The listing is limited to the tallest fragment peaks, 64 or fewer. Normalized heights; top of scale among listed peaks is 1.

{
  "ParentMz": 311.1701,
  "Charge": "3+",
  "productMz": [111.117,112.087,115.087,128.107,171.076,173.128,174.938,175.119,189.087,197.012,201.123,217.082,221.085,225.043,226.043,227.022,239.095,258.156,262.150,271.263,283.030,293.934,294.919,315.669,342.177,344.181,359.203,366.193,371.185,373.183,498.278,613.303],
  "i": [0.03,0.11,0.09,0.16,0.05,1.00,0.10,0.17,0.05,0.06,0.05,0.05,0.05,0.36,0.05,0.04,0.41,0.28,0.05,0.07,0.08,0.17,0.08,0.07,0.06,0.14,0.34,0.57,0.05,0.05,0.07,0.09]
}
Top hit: SITDRPSR (confidence 99%)
Mods: none
Molecular formula: C37H66N14O14
Share of listed intensity explained: 60%
Cleavages seen: 6 of 7
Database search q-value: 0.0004
Measured neutral mass: 930.488 Da
Order not shown by the fragments: S1-I2
Ions assigned: y1 175.119; y2 262.150; y3 359.203; y4^2 258.156; y5^2 315.669; y6^2 366.193; b2 201.123; y3-17 342.177; y4-17 498.278; y5-17 613.303; a2 173.128; internal TD-28 189.087; internal TD 217.082; internal TDR 373.183; R-17 immonium 112.087

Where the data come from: The sample was prepared from Rattus norvegicus. Sample conditions: method: nanoLC-MS/MS, data-dependent acquisition, label-free. The enzyme used for digestion was trypsin.